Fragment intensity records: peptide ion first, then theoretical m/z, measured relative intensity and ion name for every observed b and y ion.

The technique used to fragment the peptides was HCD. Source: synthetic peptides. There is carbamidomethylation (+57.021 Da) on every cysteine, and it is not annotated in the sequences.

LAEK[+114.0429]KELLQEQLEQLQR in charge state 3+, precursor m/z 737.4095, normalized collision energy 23
673.363	1000 [y5]
786.447	960 [y6]
914.505	690 [y7]
712.891	630 [b11++]
769.433	610 [b12++]
648.862	540 [b10++]
1043.548	540 [y8]
1039.615	490 [b8]
584.340	370 [b9++]
175.119	360 [y1]
303.178	360 [y2]
954.525	340 [b15++]
926.531	320 [b7]
544.320	310 [y4]
185.128	280 [b2]
520.311	280 [b8++]
586.307	280 [y9++]
833.954	250 [b13++]
642.849	240 [y10++]
1018.555	230 [b16++]
416.262	220 [y3]
897.983	220 [b14++]
1171.607	190 [y9]
699.391	180 [y11++]

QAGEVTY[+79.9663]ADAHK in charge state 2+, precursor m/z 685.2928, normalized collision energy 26
885.350	1000 [y7]
984.419	570 [y8]
1170.483	390 [y10]
784.303	350 [y6]
492.713	280 [y8++]
200.103	250 [b2]
585.745	230 [y10++]
541.273	180 [y5]
355.209	170 [y3]
621.264	140 [y11++]
386.167	130 [b4]
612.240	130 [b11++]
485.235	80 [b5]
147.113	70 [y1]
284.172	40 [y2]
470.236	40 [y4]
1113.461	40 [y9]
1241.520	40 [y11]
443.179	30 [y7++]

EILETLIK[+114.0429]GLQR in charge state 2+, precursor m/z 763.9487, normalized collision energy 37
1042.637	1000 [y8]
828.505	830 [y6]
715.421	750 [y5]
243.134	740 [b2]
1171.679	650 [y9]
473.283	620 [y4]
941.589	590 [y7]
1284.763	480 [y10]
175.119	190 [y1]
356.218	150 [b3]
303.178	110 [y2]
485.261	60 [b4]
416.262	50 [y3]
586.308	50 [b5]
699.392	50 [b6]
414.756	40 [y6++]
812.476	30 [b7]
521.822	20 [y8++]

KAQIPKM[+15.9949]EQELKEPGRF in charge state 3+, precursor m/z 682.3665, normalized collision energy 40
476.262	1000 [y4]
605.304	276 [y5]
733.399	276 [y6]
846.483	194 [y7]
441.282	184 [b4]
328.198	163 [b3]
975.526	122 [y8]
200.139	82 [b2]
1103.584	71 [y9]
802.909	61 [y13++]
1232.627	61 [y10]
166.086	41 [y1]
379.209	31 [y3]
322.187	20 [y2]
538.335	20 [b5]
552.296	20 [y9++]
666.430	20 [b6]
754.382	20 [y12++]
367.203	10 [y6++]
690.335	10 [y11++]

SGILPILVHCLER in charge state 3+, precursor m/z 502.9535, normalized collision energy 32
568.816	1000 [y9++]
258.145	610 [b3]
714.335	440 [y5]
926.488	360 [y7]
813.404	310 [y6]
463.747	230 [y7++]
625.358	230 [y10++]
577.276	160 [y4]
520.289	140 [y8++]
357.671	120 [y5++]
175.119	90 [y1]
1039.572	90 [y8]
145.061	70 [b2]
407.205	50 [y6++]
417.246	50 [y3]
1136.625	50 [y9]
371.229	40 [b4]
304.162	20 [y2]

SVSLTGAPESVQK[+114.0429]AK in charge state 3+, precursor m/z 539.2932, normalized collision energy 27
500.775	1000 [y8++]
1000.542	960 [y8]
187.108	420 [b2]
715.386	330 [y13++]
615.328	320 [y11++]
588.346	230 [y4]
774.447	210 [y6]
1128.601	130 [y10]
536.293	110 [y9++]
564.804	90 [y10++]
687.415	90 [y5]
460.288	80 [y3]
903.489	80 [y7]
218.150	70 [y2]
671.870	70 [y12++]
147.113	60 [y1]
274.140	60 [b3]
1229.648	60 [y11]
616.330	40 [b7]
1071.579	40 [y9]
344.211	30 [y5++]
452.248	30 [y7++]
488.271	30 [b5]

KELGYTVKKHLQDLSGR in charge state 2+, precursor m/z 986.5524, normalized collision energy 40
432.257	1000 [y4]
925.485	860 [y8]
1053.580	600 [y9]
1181.675	490 [y10]
788.426	420 [y7]
675.342	250 [y6]
1280.743	240 [y11]
1381.791	240 [y12]
175.119	200 [y1]
258.145	170 [b2]
547.283	160 [y5]
319.172	140 [y3]
591.314	130 [b5]
371.229	120 [b3]
1601.876	110 [y14]
232.140	80 [y2]
428.250	70 [b4]
463.246	70 [y8++]
692.361	70 [b6]
791.430	60 [b7]
1544.854	60 [y13]
527.294	50 [y9++]
857.984	50 [y15++]
919.525	40 [b8]
1047.620	40 [b9]
1714.960	40 [y15]
691.399	30 [y12++]
801.442	20 [y14++]

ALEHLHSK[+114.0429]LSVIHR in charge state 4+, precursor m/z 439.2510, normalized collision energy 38
611.362	1000 [y5]
425.262	910 [y3]
312.178	880 [y2]
175.119	780 [y1]
724.446	440 [y6]
524.330	380 [y4]
185.128	170 [b2]
1053.616	160 [y8]
595.841	150 [y9++]
156.593	100 [y2++]
564.314	90 [b5]
213.135	80 [y3++]
451.230	60 [b4]
701.373	50 [b6]
966.584	50 [y7]
1190.675	50 [y9]
527.312	40 [y8++]
652.383	40 [y10++]
788.405	40 [b7]
480.944	30 [y11+++]
515.775	30 [b8++]
306.185	20 [y5++]
314.171	20 [b3]
720.913	20 [y11++]
785.434	20 [y12++]
262.669	10 [y4++]
572.317	10 [b9++]

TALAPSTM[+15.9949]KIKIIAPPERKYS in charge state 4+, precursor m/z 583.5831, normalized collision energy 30
659.040	1000 [y17+++]
173.092	526 [b2]
438.732	464 [y7++]
286.176	423 [b3]
876.457	412 [y7]
682.719	320 [y18+++]
947.495	144 [y8]
720.413	124 [y19+++]
357.213	113 [b4]
779.405	113 [y6]
474.251	82 [y8++]
988.056	82 [y17++]
626.689	62 [y16+++]
587.335	52 [y10++]
1060.579	52 [y9]
530.793	31 [y9++]
651.382	31 [y11++]
939.529	31 [y16++]
106.050	21 [y1]
269.113	21 [y2]
390.206	21 [y6++]
896.013	21 [y15++]
472.285	10 [y12+++]
597.678	10 [y15+++]
682.352	10 [y5]
744.092	10 [y20+++]

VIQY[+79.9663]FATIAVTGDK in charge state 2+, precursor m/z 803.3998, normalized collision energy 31
590.314	1000 [y6]
804.446	860 [y8]
1022.552	830 [y10]
420.209	820 [y4]
1265.581	740 [y11]
875.483	720 [y9]
697.324	510 [y12++]
519.277	470 [y5]
213.160	370 [b2]
341.218	330 [b3]
584.248	310 [b4]
703.398	310 [y7]
319.161	150 [y3]
1393.640	110 [y12]
147.113	80 [y1]

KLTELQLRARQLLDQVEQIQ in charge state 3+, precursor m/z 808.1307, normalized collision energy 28
147.076	1000 [y1]
1082.116	709 [b18++]
260.160	405 [y2]
1018.087	342 [b17++]
1138.658	316 [b19++]
840.002	228 [b14++]
953.565	139 [b16++]
1091.103	127 [y18++]
904.031	76 [b15++]
1147.645	76 [y19++]
242.186	38 [b2]
713.419	38 [b6]
782.488	38 [b13++]
388.219	25 [y3]
972.500	25 [y8]
1040.579	25 [y17++]
517.262	13 [y4]

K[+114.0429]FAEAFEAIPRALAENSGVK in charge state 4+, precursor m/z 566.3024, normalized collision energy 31
663.380	1000 [y13++]
571.320	910 [y11++]
727.902	700 [y14++]
661.330	470 [b5]
627.862	270 [y12++]
808.399	170 [b6]
801.436	140 [y15++]
590.293	120 [b4]
1008.479	100 [b8]
147.113	90 [y1]
633.320	60 [y6]
937.441	60 [b7]
461.251	50 [b3]
469.224	50 [b7++]
504.278	50 [y5]
836.954	50 [y16++]
390.214	40 [b2]
704.357	40 [y7]
246.181	20 [y2]
303.203	20 [y3]
381.216	20 [y11+++]
404.703	20 [b6++]
295.650	10 [b4++]
504.743	10 [b8++]
522.793	10 [y10++]
534.626	10 [y15+++]
817.441	10 [y8]
888.479	10 [y9]
1141.632	10 [y11]

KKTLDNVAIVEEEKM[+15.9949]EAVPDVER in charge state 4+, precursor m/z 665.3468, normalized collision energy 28
615.310	1000 [y5]
308.158	500 [y5++]
973.001	260 [b17++]
838.396	190 [y14++]
894.938	140 [y15++]
937.482	140 [b16++]
435.756	130 [b8++]
492.298	130 [b9++]
788.862	130 [y13++]
403.230	120 [y3]
870.504	120 [b8]
1022.535	100 [b18++]
714.378	90 [y6]
930.456	90 [y16++]
518.257	80 [y4]
799.467	80 [b7]
983.588	80 [b9]
625.324	70 [b16+++]
400.237	60 [b7++]
541.832	60 [b10++]
129.102	50 [b2++]
175.119	40 [y1]
606.353	40 [b11++]
700.399	40 [b6]
724.340	40 [y12++]
785.415	40 [y7]
1061.493	40 [y9]
586.356	30 [b5]
649.003	30 [b17+++]
659.819	30 [y11++]
872.961	30 [b15++]
357.693	20 [y6++]
595.298	20 [y10++]
670.875	20 [b12++]
735.396	20 [b13++]
914.458	20 [y8]
1082.657	20 [b10]
304.162	10 [y2]

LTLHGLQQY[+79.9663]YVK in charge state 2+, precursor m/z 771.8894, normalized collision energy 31
608.282	1000 [y9++]
1078.497	860 [y8]
147.113	400 [y1]
664.824	310 [y10++]
567.771	250 [b9++]
1215.556	240 [y9]
465.282	220 [b4]
1297.598	220 [b10]
715.347	200 [y11++]
1134.534	170 [b9]
652.274	150 [y4]
246.181	140 [y2]
1021.475	140 [y7]
522.303	130 [b5]
635.388	130 [b6]
891.505	130 [b8]
215.139	120 [b2]
409.245	90 [y3]
1396.666	90 [b11]
780.333	80 [y5]
446.256	40 [b8++]
1328.640	40 [y10]